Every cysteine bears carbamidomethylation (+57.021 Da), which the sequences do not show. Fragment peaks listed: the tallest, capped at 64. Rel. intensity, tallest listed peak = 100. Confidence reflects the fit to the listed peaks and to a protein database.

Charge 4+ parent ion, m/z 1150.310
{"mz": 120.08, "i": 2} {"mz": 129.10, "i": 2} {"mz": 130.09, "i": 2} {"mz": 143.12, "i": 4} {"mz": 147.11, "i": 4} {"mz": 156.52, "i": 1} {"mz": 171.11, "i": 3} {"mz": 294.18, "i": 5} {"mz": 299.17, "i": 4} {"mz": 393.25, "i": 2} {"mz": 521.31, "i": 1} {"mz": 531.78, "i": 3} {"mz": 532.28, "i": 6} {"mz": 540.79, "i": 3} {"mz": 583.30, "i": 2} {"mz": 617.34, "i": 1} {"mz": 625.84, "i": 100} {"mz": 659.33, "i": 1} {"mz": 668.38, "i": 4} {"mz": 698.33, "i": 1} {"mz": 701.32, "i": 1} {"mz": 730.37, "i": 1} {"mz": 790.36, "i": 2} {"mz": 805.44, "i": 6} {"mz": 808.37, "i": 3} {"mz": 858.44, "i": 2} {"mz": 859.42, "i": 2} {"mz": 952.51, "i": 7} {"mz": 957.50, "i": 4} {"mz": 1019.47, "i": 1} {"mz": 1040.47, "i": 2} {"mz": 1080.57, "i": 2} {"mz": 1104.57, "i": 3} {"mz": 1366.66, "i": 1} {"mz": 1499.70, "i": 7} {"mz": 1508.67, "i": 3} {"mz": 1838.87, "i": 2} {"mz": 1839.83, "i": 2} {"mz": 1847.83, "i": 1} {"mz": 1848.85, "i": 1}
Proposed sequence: (ac)-KYAEPVFECNVLCRCSDHCRNRVVQKGLQFHFQVFK
Confidence in the match: probable
Molecular formula: C202H309N61O55S4
Matched intensity: 78%
Cleavages seen: 10 of 35
Protein: Histone-lysine N-methyltransferase SETMAR (SETMAR, Q53H47)
Position in protein: 110-145
Observed mass: 4597.211 Da
Matched peaks:
y1	147.11
y2	294.18
y3	393.25
y4	521.31
y5	668.38
y6	805.44
y7	952.51
y8	1080.57
y8^2	540.79
y10^2	625.84
b1	171.11
y1-H2O	129.10
y1-NH3	130.09
y8-NH3^2	532.28
y10-NH3^2	617.34
b16-H2O^2	1019.47
a1	143.12
int GLQ	299.17
immonium F	120.08

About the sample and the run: The specimen is from Homo sapiens. Fragmented using HCD.